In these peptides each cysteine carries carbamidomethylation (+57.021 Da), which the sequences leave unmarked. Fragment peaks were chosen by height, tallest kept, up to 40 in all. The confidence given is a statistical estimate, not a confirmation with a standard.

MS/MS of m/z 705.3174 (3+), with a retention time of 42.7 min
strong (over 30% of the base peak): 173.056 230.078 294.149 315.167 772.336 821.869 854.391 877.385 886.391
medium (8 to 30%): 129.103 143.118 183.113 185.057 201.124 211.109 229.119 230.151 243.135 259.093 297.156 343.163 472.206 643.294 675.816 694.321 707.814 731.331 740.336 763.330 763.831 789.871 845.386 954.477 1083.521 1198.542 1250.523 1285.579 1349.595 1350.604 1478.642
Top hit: DGGIEVEESDEFIREDM[Oxidation]K
Match confidence: 0.99
Molecular formula: C87H136N22O37S
Monoisotopic mass: 2112.9157 Da
Error: +6.9 ppm
Share of listed intensity explained: 86%
Cleavages seen: 12 of 17
Precursor neutral mass: 2112.930 Da
Order taken from the database: D1-G2, F12-I13, R14-D16, M17-K18
Fragment assignments: [(129.103, "y1-H2O"), (173.056, "b2"), (201.124, "internal-EV-CO"), (211.109, "internal-EV-H2O"), (229.119, "internal-EV"), (230.078, "b3"), (230.151, "y2-CH4SO"), (243.135, "internal-IE"), (259.093, "internal-EE"), (294.149, "y2"), (315.167, "a4"), (343.163, "b4"), (472.206, "b5"), (643.294, "y10(2+)"), (675.816, "y11-CH4SO(2+)"), (694.321, "y5"), (707.814, "y11(2+)"), (740.336, "y12-CH4SO(2+)"), (763.330, "y12-H2O(2+)"), (763.831, "y12-H2O(2+) iso1"), (772.336, "y12(2+)"), (789.871, "y13-CH4SO(2+)"), (821.869, "y13(2+)"), (854.391, "y14-CH4SO(2+)"), (877.385, "y14-H2O(2+)"), (886.391, "y14(2+)"), (954.477, "y7"), (1083.521, "y8"), (1198.542, "y9"), (1285.579, "y10")]

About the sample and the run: The sample was obtained from Homo sapiens. Digestion was done with trypsin. Peptides were fragmented with HCD.